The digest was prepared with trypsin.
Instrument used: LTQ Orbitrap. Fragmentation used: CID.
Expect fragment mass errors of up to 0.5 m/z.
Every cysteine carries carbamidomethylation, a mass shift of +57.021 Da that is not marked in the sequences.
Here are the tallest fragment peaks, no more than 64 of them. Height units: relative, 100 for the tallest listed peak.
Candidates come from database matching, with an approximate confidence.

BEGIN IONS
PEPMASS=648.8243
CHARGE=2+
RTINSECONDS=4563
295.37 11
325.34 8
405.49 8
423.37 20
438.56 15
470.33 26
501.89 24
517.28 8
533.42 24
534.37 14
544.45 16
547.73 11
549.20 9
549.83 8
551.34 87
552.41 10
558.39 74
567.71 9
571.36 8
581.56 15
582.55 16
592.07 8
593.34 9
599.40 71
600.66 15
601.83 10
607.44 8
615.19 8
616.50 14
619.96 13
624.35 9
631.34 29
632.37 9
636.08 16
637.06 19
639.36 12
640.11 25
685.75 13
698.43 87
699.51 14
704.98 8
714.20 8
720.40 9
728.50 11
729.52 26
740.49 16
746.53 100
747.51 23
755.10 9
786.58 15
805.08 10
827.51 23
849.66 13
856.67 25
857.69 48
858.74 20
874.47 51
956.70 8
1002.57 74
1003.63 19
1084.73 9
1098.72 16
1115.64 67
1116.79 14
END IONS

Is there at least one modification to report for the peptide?
No modification to report.

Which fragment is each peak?
y2 295.37, y3 423.37, y4 551.34, y5 698.43, y6 827.51, y7 956.70, b4 470.33, b5 599.40, b6 746.53, b7 874.47, b8 1002.57, b9 1115.64, y4-18 533.42, b6-18 728.50, a5 571.36, parent-18^2 640.11, y4+i 552.41, y5+i 699.51, b6+i 747.51, b8+i 1003.63, b9+i 1116.79

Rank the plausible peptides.
LNLEEFQQLY
Est. probability: 0.99

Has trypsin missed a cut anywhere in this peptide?
Zero.